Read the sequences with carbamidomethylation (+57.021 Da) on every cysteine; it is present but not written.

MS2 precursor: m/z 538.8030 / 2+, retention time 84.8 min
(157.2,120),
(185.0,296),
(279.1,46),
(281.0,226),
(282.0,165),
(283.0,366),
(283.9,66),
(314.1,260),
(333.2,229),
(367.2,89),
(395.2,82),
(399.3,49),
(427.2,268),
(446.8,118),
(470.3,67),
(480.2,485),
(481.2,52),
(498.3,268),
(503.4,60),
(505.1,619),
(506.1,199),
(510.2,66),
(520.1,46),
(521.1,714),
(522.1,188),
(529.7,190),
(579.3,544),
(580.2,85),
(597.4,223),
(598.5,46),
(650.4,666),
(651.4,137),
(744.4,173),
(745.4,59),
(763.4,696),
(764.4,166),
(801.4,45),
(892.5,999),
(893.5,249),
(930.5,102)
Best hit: ALELAVFGEK
P(correct): 0.99
Modified residues: none
Chemical formula: C50H81N11O15
Intensity explained: 69%
Bonds covered: 9 of 9
Organism: Thermaerobacillus caldiproteolyticus
Measured neutral mass: 1075.591 Da
Assignments:
* 333.2 = y3
* 480.2 = y4
* 579.3 = y5
* 650.4 = y6
* 763.4 = y7
* 892.5 = y8
* 446.8 = y8++
* 503.4 = y9++
* 185.0 = b2
* 314.1 = b3
* 427.2 = b4
* 498.3 = b5
* 597.4 = b6
* 744.4 = b7
* 801.4 = b8
* 930.5 = b9
* 157.2 = a2
* 399.3 = a4
* 470.3 = a5
* 529.7 = prec-H2O++
* 481.2 = y4 isotope
* 580.2 = y5 isotope
* 598.5 = b6 isotope
* 651.4 = y6 isotope
* 764.4 = y7 isotope
* 893.5 = y8 isotope

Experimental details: Origin (species): Thermaerobacillus caldiproteolyticus. Recorded for this sample: strain: 1A02591; material: culture supernatant (secretome); medium: casein medium (0.3% casein, 0.2% yeast extract, artificial seawater, pH 7.5); time: 12 h growth at 55°C; extract: TCA/acetone precipitated proteins, trypsin digest; genome: JAEILW000000000. Proteins were digested with trypsin. The instrument was LTQ Orbitrap Elite, and the fragmentation method was CID. Fragments were measured at unit resolution, so match them within 0.5 m/z.